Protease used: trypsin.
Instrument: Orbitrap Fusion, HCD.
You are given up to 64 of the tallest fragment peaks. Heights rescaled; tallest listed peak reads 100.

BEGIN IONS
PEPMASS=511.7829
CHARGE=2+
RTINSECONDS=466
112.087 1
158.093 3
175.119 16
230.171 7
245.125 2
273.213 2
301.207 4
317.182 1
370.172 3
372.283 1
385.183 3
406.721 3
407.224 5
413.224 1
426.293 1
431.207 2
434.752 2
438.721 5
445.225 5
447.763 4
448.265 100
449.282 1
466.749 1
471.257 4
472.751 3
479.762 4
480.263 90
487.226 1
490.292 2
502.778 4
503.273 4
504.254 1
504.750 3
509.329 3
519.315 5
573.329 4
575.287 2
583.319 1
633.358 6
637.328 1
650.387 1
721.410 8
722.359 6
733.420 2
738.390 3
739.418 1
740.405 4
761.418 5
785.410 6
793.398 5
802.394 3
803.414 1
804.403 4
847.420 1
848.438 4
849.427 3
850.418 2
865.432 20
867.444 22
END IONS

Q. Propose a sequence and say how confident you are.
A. {"[TMT6plex]-AFANQSR": 0.99}

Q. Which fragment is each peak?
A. 112.087 = imm R-NH3, 158.093 = y1-NH3, 175.119 = y1, 230.171 = cleaved tag, 245.125 = y2-NH3, 273.213 = a1, 301.207 = b1, 487.226 = y4-NH3, 502.778 = precursor-H2O^2, 503.273 = precursor-NH3^2, 504.254 = y4, 519.315 = b3, 575.287 = y5, 633.358 = b4, 722.359 = y6, 733.420 = a5, 761.418 = b5, 848.438 = b6

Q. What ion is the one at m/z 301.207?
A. Ion: b1. m/z: 301.207. Corresponds to the first residue (A), charge 1+.

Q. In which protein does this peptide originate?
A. Uncharacterized protein (CHLRE_13g564500v5, A0A2K3CZ84), residues 335 to 341.